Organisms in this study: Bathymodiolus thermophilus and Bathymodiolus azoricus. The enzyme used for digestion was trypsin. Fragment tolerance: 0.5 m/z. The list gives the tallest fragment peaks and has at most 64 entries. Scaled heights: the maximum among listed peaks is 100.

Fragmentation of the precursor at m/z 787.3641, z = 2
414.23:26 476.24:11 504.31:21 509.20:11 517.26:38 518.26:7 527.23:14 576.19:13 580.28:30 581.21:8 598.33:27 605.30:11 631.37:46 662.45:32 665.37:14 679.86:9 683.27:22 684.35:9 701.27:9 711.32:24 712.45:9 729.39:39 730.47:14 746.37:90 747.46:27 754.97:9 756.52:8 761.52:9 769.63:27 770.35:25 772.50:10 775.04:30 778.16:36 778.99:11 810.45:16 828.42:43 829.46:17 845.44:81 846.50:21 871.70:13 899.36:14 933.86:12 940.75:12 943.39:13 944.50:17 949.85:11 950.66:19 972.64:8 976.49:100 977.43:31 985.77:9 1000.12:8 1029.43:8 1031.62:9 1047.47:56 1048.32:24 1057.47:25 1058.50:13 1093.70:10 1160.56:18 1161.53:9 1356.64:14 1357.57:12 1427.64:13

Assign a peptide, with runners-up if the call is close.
{"SYYLAMVDNPSDAK": "very high, 99%"}

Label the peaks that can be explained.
{"414.23": "b3", "509.20": "b4-H2O", "517.26": "y5", "518.26": "y5 isotope", "527.23": "b4", "580.28": "b5-H2O", "581.21": "b5-H2O isotope", "598.33": "b5", "631.37": "y6", "662.45": "y12 2+", "711.32": "b6-H2O", "712.45": "b6-H2O isotope", "729.39": "b6", "730.47": "b6 isotope", "746.37": "y7", "747.46": "y7 isotope", "778.16": "prec-H2O 2+", "810.45": "b7-H2O", "828.42": "b7", "829.46": "b7 isotope", "845.44": "y8", "846.50": "y8 isotope", "943.39": "b8", "976.49": "y9", "977.43": "y9 isotope", "1047.47": "y10", "1048.32": "y10 isotope", "1057.47": "b9", "1058.50": "b9 isotope", "1160.56": "y11", "1161.53": "y11 isotope", "1356.64": "b12", "1357.57": "b12 isotope", "1427.64": "b13"}

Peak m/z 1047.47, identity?
The peak at m/z 1047.47 comes from y10, that is, the last 10 residues (AMVDNPSDAK), charge 1+.

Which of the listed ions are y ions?
y5, y6, y7, y8, y9, y10, y11 and y12.